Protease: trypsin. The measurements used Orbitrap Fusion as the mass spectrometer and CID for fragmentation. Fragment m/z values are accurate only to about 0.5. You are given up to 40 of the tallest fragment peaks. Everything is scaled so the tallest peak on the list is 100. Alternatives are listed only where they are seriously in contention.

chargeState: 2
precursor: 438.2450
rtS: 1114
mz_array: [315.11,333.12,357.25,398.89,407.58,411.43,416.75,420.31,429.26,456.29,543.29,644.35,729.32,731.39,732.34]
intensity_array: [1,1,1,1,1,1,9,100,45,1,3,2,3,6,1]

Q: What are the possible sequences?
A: {"[Carbamyl]-TSTSPIVK": 0.90}

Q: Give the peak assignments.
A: 315.11 b3-H2O, 333.12 b3, 420.31 b4, 429.26 parent-H2O^2+, 543.29 y5, 644.35 y6, 729.32 b7, 731.39 y7, 732.34 y7 M+1

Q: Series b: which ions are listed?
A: b3, b4 and b7.